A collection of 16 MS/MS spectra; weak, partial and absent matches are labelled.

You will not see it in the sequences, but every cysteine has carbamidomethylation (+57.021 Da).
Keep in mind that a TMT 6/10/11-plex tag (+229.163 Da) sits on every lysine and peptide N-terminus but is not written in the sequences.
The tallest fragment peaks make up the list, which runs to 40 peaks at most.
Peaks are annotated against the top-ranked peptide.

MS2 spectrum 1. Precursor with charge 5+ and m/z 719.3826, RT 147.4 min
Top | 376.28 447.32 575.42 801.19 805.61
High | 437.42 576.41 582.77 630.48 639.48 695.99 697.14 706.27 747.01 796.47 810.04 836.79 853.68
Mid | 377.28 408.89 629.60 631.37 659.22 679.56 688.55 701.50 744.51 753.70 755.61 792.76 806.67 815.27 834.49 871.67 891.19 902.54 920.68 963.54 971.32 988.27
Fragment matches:
  376.28 y1
  377.28 y1 isotope
  447.32 y2
  575.42 y3
  576.41 y3 isotope
  679.56 y10++
  688.55 y4
  801.19 y12++
  834.49 b6
  853.68 b15++
  988.27 y16++ or b18-H2O++
Best candidate: LSDSTTGADSLLDISSEADQQDLLSLLQAK [0.90]
PTMs: only the fixed ones; Taxon: Homo sapiens; Measured neutral mass: 3591.877 Da

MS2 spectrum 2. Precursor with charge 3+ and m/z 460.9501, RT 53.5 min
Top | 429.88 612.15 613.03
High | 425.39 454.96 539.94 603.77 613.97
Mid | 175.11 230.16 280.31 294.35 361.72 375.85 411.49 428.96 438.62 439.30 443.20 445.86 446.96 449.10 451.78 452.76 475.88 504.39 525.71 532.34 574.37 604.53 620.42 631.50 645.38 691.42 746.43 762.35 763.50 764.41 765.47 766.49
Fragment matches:
  175.11 y1
  294.35 b1++
  375.85 b2++
  425.39 b3++
  454.96 p-H2O+++
  475.88 b4++
  504.39 b5++
  532.34 y5
  539.94 b6++
  603.77 b7++
  631.50 y6
Best candidate: KYVTGAQR [0.99]
PTMs: only the fixed ones; Taxon: Homo sapiens; Measured neutral mass: 1379.828 Da

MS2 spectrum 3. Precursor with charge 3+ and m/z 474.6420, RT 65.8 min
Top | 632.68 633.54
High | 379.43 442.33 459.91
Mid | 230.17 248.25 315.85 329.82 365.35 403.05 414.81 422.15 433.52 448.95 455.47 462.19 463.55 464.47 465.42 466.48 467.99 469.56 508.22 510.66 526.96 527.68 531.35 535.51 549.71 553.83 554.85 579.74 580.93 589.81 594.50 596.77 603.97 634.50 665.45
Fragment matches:
  329.82 b2++
  379.43 b3++
  414.81 b4++
  594.50 y3
  665.45 y4
Best candidate: KAVAMSK [0.90]
PTMs: only the fixed ones; Taxon: Homo sapiens; Measured neutral mass: 1420.904 Da

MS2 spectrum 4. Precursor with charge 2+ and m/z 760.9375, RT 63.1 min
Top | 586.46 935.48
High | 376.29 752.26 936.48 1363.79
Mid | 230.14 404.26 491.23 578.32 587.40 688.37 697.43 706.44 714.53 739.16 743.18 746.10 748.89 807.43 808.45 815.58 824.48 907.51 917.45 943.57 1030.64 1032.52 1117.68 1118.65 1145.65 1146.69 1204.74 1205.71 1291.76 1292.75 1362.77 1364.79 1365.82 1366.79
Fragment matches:
  376.29 y1 or a2
  404.26 b2
  491.23 b3
  578.32 b4
  586.46 y3
  587.40 y3 isotope
  688.37 b5-H2O
  697.43 y4-NH3
  706.44 b5
  714.53 y4
  752.26 p-H2O++
  807.43 b6
  808.45 b6 isotope
  815.58 y5
  907.51 a7
  917.45 b7-H2O
  935.48 b7
  936.48 b7 isotope
  943.57 y6
  1030.64 y7
  1032.52 b8
  1117.68 y8
  1118.65 y8 isotope
  1145.65 b9
  1146.69 b9 isotope
  1204.74 y9
  1205.71 y9 isotope
Best candidate: SSSSQTQPLK [0.99]
PTMs: only the fixed ones; Taxon: Homo sapiens; Measured neutral mass: 1519.860 Da

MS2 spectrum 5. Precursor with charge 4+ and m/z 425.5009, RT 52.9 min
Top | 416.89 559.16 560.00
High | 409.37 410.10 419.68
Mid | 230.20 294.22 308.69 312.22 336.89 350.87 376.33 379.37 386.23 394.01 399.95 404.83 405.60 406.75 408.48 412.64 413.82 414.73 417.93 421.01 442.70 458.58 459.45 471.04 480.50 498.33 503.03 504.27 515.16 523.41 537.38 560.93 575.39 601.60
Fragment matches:
  294.22 b1++ or y2-H2O
  312.22 y2
  379.37 b3++
  480.50 b5++
  498.33 y3
  537.38 b6++
  601.60 b7++
Best candidate: KAVTTNQWHR [0.99]
PTMs: only the fixed ones; Taxon: Homo sapiens; Measured neutral mass: 1697.974 Da

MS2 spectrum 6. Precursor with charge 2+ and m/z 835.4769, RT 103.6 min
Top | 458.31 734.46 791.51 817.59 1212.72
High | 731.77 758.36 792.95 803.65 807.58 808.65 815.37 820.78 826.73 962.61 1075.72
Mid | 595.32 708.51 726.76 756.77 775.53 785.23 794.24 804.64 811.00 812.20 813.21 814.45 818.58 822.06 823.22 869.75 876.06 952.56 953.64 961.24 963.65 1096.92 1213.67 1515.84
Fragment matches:
  458.31 b2
  595.32 b3
  708.51 b4
  826.73 p-H2O++
  962.61 y6
  963.65 y6 isotope
  1075.72 y7
  1212.72 y8
  1213.67 y8 isotope
Best candidate: LDHINMNLNK [0.99]
PTMs: only the fixed ones; Taxon: Homo sapiens; Measured neutral mass: 1668.939 Da

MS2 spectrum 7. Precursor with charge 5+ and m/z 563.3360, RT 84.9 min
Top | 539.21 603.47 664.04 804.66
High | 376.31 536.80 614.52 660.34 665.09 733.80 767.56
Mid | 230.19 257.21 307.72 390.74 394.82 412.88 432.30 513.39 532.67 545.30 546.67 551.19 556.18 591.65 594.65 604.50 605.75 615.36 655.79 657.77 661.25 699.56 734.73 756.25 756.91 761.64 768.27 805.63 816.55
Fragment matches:
  257.21 y2++
  307.72 y3++
  376.31 y1
  412.88 y5++
  432.30 b2
  513.39 y2
  536.80 y10+++
  545.30 b3
  591.65 y6++
  603.47 b7++
  614.52 y3
  660.34 b4
  661.25 b4 isotope
  664.04 b12+++
  699.56 y8++ or b9-H2O++
  733.80 b14+++
  756.25 y9++
  767.56 b15+++
  804.66 y10++
  816.55 b11++
Best candidate: SDLDTSKPLSEKPITHK [0.99]
PTMs: only the fixed ones; Taxon: Homo sapiens; Measured neutral mass: 2811.644 Da

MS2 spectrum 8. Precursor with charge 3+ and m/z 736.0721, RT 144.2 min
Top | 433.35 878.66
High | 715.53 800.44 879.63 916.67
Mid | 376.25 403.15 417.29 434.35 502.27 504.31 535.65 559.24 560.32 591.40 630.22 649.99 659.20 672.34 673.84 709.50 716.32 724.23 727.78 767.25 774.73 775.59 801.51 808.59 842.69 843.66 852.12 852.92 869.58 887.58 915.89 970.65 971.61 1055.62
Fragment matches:
  376.25 y1
  433.35 y2
  434.35 y2 isotope
  504.31 y3
  591.40 y4
  649.99 b9-H2O++
  659.20 b9++
  715.53 b10++
  808.59 b12++
  852.12 b13++
  878.66 b14-H2O++
  887.58 b14++
Best candidate: EIMEILQTELGESAGK [0.90]
PTMs: only the fixed ones; Taxon: Homo sapiens; Measured neutral mass: 2205.194 Da

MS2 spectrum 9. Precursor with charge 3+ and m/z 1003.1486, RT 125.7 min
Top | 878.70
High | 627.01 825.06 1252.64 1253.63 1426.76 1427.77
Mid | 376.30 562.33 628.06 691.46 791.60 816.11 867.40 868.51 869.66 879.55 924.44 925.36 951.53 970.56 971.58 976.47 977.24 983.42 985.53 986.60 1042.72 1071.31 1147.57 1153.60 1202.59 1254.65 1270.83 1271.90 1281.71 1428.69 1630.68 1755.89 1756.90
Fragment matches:
  627.01 b10++
  878.70 y17++
  924.44 b7
  925.36 b7 isotope
  1042.72 y20++
  1147.57 y11
  1153.60 b9
  1252.64 b10
  1253.63 b10 isotope
  1755.89 y17
  1756.90 y17 isotope
Best candidate: GSTASQYDNVPGPELDSGASVEEALER [0.60]
Measured neutral mass: 3006.424 Da

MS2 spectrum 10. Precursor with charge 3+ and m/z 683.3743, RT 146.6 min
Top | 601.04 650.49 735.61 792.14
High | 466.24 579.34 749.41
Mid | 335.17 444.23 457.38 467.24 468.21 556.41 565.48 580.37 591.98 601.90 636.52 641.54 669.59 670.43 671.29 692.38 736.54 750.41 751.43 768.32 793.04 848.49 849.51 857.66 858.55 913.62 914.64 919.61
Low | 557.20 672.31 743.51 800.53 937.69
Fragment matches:
  335.17 y2
  457.38 b7++
  466.24 y3
  467.24 y3 isotope
  556.41 b9-H2O++
  565.48 b9++
  579.34 y4
  580.37 y4 isotope
  591.98 b10-H2O++
  601.04 b10++
  641.54 b11-H2O++
  650.49 b11++
  692.38 y5
  735.61 b13++
  743.51 b5
  749.41 y6
  750.41 y6 isotope
  792.14 b14++
  800.53 b6
  848.49 y7
  849.51 y7 isotope
  857.66 b15++
  913.62 b7
  914.64 b7 isotope
  919.61 y8
  937.69 b16++
Best candidate: IIDTAGLSEAVGLLMCR [0.99]
PTMs: only the fixed ones; Taxon: Homo sapiens; Measured neutral mass: 2047.101 Da

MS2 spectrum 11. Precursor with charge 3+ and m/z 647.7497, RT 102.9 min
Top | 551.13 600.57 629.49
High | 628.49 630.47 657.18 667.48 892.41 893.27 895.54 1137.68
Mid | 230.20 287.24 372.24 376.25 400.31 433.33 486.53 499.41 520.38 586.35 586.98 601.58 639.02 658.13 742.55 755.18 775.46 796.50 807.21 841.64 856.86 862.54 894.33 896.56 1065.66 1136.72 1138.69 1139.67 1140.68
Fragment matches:
  376.25 y1
  433.33 y2
  551.13 b6++
  600.57 b7++
  629.49 y4
  630.47 y4 isotope
  657.18 b8++
  742.55 y5
  755.18 b10++
  807.21 y11++
  841.64 y6
Best candidate: VGVKEEVLPVGK [0.99]
PTMs: only the fixed ones; Taxon: Homo sapiens; Measured neutral mass: 1940.227 Da

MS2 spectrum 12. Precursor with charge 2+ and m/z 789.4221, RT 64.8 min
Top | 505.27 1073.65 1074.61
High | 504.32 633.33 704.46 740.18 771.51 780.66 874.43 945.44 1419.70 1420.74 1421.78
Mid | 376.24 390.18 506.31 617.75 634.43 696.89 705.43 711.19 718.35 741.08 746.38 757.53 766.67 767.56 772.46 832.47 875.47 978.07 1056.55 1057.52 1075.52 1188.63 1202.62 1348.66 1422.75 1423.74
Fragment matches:
  376.24 y1
  390.18 b1
  504.32 y2
  505.27 b2
  506.31 b2 isotope
  633.33 y3 or b3
  704.46 y4
  705.43 y4 isotope
  718.35 a4
  746.38 b4
  780.66 p-H2O++
  832.47 y5
  874.43 b5
  875.47 b5 isotope
  945.44 b6 or y6
  1056.55 y7-NH3 or b7-H2O
  1073.65 y7
  1074.61 b7
  1075.52 b7 isotope
  1188.63 y8
  1202.62 b8
Best candidate: CDQLQAEQK [0.99]
PTMs: only the fixed ones; Taxon: Homo sapiens; Measured neutral mass: 1576.830 Da

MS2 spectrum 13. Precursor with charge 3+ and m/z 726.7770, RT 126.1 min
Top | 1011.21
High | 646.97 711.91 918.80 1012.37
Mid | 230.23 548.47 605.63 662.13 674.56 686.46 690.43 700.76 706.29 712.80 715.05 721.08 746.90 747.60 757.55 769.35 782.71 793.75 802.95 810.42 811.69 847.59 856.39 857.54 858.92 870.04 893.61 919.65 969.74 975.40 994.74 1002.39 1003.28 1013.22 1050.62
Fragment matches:
  548.47 y5++
  605.63 y6++
  662.13 y7++
  686.46 b4
  711.91 y8++
  721.08 p-H2O+++
  746.90 y9++
  757.55 b5
  811.69 y10++
  858.92 y11-H2O++
  893.61 y3
  918.80 y12++
  969.74 b7
  994.74 y4
Best candidate: ITLEAVLNTTCKK [0.99]
PTMs: only the fixed ones; Taxon: Homo sapiens; Measured neutral mass: 2177.309 Da

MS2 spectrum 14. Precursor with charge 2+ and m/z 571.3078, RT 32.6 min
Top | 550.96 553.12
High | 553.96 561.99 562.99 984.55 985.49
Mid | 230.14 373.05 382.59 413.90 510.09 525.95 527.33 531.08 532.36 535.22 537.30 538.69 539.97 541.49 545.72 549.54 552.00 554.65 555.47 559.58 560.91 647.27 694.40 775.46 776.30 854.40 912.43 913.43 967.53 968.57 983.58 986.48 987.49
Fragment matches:
  561.99 p-H2O++
  647.27 y5
  694.40 b4
  775.46 y6
  854.40 b5
  967.53 b6
Best candidate: HQQACLR [0.90]
PTMs: only the fixed ones; Taxon: Homo sapiens; Measured neutral mass: 1140.601 Da

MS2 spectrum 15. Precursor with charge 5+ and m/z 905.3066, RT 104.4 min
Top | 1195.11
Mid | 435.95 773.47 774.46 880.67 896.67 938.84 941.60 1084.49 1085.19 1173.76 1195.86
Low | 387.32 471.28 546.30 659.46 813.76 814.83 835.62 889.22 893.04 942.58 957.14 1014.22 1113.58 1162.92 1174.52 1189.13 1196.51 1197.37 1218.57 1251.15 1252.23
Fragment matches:
  387.32 y3
  546.30 b3
  659.46 b4
  773.47 b5
  774.46 b5 isotope
  941.60 b7
  942.58 b7 isotope
  1084.49 y24+++
  1113.58 y25+++
  1195.11 y27+++
Best candidate: TQSLNPAPFSPLTAQQM(ox)KPEKPSTLQRPQETVIR [0.90]
PTMs: oxidation on M17; Taxon: Homo sapiens; Measured neutral mass: 4521.497 Da

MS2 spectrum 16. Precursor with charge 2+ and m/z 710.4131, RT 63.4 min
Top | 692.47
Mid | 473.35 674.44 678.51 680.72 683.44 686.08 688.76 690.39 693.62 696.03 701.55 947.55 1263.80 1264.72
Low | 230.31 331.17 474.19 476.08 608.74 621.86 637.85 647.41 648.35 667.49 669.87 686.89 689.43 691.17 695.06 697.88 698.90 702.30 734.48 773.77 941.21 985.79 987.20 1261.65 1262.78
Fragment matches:
  331.17 b1
  473.35 y2
  647.41 y4
  701.55 p-H2O++
  734.48 y5
  947.55 b7
Best candidate: TLNQSSSPK [0.90]
PTMs: only the fixed ones; Taxon: Homo sapiens; Measured neutral mass: 1418.812 Da

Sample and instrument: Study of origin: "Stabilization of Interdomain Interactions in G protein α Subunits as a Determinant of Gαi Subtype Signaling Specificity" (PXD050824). The biological material was derived from Homo sapiens. Proximity-labeling proteomics compared the interaction partners of the closely related G protein subunits Gαi1 and Gαi2 to explain why Gαi1 engages targets such as PDZ-RhoGEF more strongly. Labeled proteins were digested on bead, multiplexed with TMT 11-plex and fractionated, so each run mixes all conditions. Peptides were generated by digestion with trypsin. The mass spectrometer used was Orbitrap Fusion, with CID as the fragmentation method. Expect fragment mass errors of up to 0.5 m/z.